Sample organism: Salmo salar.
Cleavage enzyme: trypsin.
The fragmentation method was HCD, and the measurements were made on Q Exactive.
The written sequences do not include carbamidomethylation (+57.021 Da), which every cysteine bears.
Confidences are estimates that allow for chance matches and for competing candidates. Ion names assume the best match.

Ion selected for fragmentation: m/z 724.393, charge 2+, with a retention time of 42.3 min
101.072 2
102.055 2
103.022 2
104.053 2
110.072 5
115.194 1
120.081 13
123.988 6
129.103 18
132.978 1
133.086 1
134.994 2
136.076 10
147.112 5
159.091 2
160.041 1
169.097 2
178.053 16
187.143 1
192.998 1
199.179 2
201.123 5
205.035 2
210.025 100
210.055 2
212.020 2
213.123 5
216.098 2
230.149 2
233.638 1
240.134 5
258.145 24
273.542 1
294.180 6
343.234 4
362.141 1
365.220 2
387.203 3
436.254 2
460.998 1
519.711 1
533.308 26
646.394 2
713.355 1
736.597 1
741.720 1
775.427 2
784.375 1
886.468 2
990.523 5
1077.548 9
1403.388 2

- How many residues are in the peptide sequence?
  It has 14 residues.

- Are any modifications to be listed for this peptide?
  Nope.

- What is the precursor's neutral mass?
  In daltons, 1446.771, from (m/z − 1.00728) × 2.

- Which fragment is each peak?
  147.112 is y1, 294.180 is y2, 365.220 is y3, 436.254 is y4, 533.308 is y5, 646.394 is y6, 775.427 is y7, 990.523 is y9, 1077.548 is y10, 258.145 is b3, 129.103 is y1-H2O, 886.468 is y8-NH3, 240.134 is b3-H2O, 784.375 is b8-H2O, 230.149 is a3, 387.203 is internal PAAF, 101.072 is imm Q, 102.055 is imm E, 120.081 is imm F

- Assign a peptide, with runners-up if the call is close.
  SGLISSQELPAAFK
Probability: 0.99

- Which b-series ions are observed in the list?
  b3.

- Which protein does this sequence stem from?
  Calpain small subunit 1 (CPNS1, B5X856), residues 134 to 147.